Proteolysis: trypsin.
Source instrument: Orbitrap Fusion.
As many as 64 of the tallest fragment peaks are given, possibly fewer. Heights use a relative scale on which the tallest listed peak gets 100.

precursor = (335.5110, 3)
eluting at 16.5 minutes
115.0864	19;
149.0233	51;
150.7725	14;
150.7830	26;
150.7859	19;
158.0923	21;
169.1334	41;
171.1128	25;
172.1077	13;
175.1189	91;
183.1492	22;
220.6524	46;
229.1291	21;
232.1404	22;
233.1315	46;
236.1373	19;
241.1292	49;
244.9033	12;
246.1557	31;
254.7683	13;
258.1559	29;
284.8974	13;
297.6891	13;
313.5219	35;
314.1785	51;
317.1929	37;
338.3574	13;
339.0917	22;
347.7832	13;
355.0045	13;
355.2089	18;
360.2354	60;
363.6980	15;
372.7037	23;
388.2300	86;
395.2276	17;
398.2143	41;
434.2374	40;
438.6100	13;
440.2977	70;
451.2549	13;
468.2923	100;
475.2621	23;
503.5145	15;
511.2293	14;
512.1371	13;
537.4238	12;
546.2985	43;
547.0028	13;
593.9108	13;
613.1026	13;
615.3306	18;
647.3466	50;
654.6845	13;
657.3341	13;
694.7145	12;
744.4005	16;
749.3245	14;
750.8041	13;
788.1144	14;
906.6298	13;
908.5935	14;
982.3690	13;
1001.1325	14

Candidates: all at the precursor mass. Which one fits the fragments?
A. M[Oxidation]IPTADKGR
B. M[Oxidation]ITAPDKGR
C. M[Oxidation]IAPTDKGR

The answer is M[Oxidation]IPTADKGR, option A. Matched b and y ions per candidate: 8 for A, 6 for B and 6 for C.

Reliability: 99%
Annotation: y1-NH3 at 158.0923, y3-NH3 2+ at 172.1077, y1 at 175.1189, y4-H2O 2+ at 229.1291, y2 at 232.1404, a2 at 233.1315, precursor-CH4SO 3+ at 314.1785, y3 at 360.2354, y7-H2O 2+ at 363.6980, y7 2+ at 372.7037, b4-CH4SO at 395.2276, y4 at 475.2621, y5 at 546.2985, y6 at 647.3466, y7 at 744.4005